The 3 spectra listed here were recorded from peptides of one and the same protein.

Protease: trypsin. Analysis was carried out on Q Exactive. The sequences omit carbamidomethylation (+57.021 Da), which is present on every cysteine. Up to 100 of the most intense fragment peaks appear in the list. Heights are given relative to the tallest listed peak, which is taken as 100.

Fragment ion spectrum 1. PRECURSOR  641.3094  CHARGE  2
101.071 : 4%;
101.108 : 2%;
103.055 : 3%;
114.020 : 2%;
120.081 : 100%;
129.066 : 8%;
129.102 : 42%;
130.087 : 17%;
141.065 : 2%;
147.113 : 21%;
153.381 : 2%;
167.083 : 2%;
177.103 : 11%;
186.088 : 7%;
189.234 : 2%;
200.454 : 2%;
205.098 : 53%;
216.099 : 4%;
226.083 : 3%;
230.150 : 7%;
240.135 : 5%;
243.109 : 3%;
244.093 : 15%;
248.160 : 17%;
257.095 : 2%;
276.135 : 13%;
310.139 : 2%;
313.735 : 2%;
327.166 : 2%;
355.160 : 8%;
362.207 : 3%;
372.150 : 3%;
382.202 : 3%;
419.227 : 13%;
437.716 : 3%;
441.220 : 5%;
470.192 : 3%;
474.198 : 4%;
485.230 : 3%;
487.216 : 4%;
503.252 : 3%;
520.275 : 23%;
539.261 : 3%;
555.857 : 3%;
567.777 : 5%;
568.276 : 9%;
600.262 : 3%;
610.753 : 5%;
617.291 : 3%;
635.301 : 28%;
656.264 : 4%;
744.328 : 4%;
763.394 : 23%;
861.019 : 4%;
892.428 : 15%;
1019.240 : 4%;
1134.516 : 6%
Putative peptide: FGANEKDTGNTK
Chance of being right: 99%
What each peak is: 147.113 [y1]; 248.160 [y2]; 362.207 [y3]; 419.227 [y4]; 520.275 [y5]; 635.301 [y6]; 763.394 [y7]; 382.202 [y7^2]; 892.428 [y8]; 539.261 [y10^2]; 567.777 [y11^2]; 205.098 [b2]; 276.135 [b3]; 129.102 [y1-H2O]; 130.087 [y1-NH3]; 230.150 [y2-H2O]; 503.252 [y5-NH3]; 617.291 [y6-H2O]; 437.716 [y8-H2O^2]; 744.328 [b7-H2O]; 177.103 [a2]; 101.071 [GA-CO internal]; 129.066 [GA internal]; 186.088 [AN internal]; 216.099 [NT internal]; 226.083 [NE-H2O internal]; 243.109 [GAN internal]; 244.093 [NE internal]; 372.150 [GANE internal]; 487.216 [NEKD internal]; 101.108 [K immonium]; 120.081 [F immonium]

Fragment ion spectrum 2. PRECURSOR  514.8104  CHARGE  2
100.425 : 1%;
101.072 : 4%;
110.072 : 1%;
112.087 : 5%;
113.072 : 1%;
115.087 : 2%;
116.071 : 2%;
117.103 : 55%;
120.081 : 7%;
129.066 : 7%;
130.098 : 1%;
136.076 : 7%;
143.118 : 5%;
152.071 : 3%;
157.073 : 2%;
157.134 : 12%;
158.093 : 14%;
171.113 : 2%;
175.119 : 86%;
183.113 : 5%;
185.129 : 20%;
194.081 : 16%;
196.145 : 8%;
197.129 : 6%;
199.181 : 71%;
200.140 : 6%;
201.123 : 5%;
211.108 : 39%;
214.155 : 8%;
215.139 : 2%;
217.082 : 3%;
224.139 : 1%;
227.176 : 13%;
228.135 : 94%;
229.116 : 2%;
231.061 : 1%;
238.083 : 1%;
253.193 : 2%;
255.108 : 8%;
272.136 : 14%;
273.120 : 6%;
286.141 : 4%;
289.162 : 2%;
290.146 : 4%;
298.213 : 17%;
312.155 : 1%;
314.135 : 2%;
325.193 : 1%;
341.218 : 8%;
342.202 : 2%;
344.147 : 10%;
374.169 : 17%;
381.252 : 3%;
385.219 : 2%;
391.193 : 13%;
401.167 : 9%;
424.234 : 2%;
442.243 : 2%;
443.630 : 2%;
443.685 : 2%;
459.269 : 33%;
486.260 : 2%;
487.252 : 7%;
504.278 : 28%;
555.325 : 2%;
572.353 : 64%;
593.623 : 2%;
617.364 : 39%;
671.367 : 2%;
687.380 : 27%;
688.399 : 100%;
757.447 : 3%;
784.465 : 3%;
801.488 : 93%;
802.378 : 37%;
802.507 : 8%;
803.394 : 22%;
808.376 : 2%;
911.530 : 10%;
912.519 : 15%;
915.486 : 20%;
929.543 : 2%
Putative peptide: VQIALLTDR
Chance of being right: 99%
What each peak is: 175.119 [y1]; 290.146 [y2]; 391.193 [y3]; 504.278 [y4]; 617.364 [y5]; 688.399 [y6]; 801.488 [y7]; 929.543 [y8]; 228.135 [b2]; 341.218 [b3]; 158.093 [y1-NH3]; 272.136 [y2-H2O]; 273.120 [y2-NH3]; 374.169 [y3-NH3]; 487.252 [y4-NH3]; 671.367 [y6-NH3]; 784.465 [y7-NH3]; 911.530 [y8-H2O]; 912.519 [y8-NH3]; 211.108 [b2-NH3]; 200.140 [a2]; 157.134 [IA-CO internal]; 185.129 [IA internal]; 197.129 [LT-H2O internal]; 215.139 [LT internal]; 217.082 [TD internal]; 298.213 [IAL internal]; 101.072 [Q immonium]; 112.087 [R-NH3 immonium]
Another precursor seems to contribute: LLDDLGINR [z=2] - 227.176 [b2]; 289.162 [y2]; 342.202 [b3]; 459.269 [y4]; 572.353 [y5]; 687.380 [y6]; 915.486 [y8]

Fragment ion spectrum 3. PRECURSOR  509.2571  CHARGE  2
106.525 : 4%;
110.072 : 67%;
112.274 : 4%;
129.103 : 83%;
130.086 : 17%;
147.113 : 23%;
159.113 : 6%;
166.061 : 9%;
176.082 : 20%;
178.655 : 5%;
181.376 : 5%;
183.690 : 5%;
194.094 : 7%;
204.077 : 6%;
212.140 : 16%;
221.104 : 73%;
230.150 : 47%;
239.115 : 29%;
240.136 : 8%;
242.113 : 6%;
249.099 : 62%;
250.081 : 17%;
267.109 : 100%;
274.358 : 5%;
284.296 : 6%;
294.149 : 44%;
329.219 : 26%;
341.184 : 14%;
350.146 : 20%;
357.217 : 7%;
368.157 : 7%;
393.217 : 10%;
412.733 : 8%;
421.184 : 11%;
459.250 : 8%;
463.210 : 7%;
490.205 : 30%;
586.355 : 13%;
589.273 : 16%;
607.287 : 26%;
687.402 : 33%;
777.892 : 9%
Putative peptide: EHTASVVM[Oxidation]K
Chance of being right: 99%
What each peak is: 147.113 [y1]; 294.149 [y2]; 393.217 [y3]; 267.109 [b2]; 368.157 [b3]; 129.103 [y1-H2O]; 130.086 [y1-NH3]; 230.150 [y2-CH4SO]; 329.219 [y3-CH4SO]; 586.355 [y6-CH4SO]; 687.402 [y7-CH4SO]; 249.099 [b2-H2O]; 350.146 [b3-H2O]; 421.184 [b4-H2O]; 607.287 [b6-H2O]; 239.115 [a2]; 110.072 [H immonium]

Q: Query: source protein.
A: Small ribosomal subunit protein uS15 (rpsO, A0AA87NUW7, Treponema medium).

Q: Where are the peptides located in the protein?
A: EHTASVVMK (6-14), FGANEKDTGNTK (15-26), VQIALLTDR (27-35).

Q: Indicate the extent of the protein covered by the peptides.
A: That is 30 of 89 residues, so 34%.